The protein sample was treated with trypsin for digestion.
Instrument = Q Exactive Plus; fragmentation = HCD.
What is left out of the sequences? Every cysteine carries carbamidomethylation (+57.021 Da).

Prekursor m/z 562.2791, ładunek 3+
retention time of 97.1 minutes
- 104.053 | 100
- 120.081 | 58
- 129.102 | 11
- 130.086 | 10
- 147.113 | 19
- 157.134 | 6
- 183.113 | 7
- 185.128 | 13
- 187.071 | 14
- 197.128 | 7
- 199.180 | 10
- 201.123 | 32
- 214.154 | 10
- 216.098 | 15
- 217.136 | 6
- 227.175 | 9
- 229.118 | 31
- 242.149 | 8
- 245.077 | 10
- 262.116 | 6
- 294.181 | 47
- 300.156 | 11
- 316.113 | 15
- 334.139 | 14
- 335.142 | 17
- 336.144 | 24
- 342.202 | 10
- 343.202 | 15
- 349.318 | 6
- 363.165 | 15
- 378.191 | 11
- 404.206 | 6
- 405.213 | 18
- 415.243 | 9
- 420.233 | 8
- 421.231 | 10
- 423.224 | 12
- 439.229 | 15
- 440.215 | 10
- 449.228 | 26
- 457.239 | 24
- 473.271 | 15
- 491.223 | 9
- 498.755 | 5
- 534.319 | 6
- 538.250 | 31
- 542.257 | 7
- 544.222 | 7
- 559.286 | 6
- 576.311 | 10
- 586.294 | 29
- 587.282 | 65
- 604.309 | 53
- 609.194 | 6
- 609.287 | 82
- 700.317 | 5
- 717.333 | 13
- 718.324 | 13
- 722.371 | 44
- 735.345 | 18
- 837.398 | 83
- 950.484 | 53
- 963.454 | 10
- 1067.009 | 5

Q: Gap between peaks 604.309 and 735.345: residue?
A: The distance between the peaks is 131.036, which fits the residue mass of methionine (M), 131.040.

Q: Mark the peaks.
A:
  147.113 y1 +K
  294.181 y2 +F
  423.224 y3 +E
  538.250 y4 +D
  609.287 y5 +A
  722.371 y6 +I
  837.398 y7 +D
  950.484 y8 +L
  242.149 b2 +QI
  457.239 b4 +TN
  604.309 b5 +F
  735.345 b6 +M
  963.454 b8 +LD
  129.102 y1-H2O
  130.086 y1-NH3
  405.213 y3-H2O
  439.229 b4-H2O
  440.215 b4-NH3
  586.294 b5-H2O
  587.282 b5-NH3
  717.333 b6-H2O
  718.324 b6-NH3
  214.154 a2
  576.311 a5
  157.134 IA-CO internal
  185.128 IA internal
  187.071 AD internal
  201.123 LD-CO internal
  216.098 TN internal
  229.118 LD internal
  245.077 DE internal
  300.156 DIA internal
  316.113 ADE internal
  342.202 LDI internal
  363.165 TNF internal
  104.053 imm(M)
  120.081 imm(F)

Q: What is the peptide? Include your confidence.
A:
  QITNFMLDIADEFK, 0.99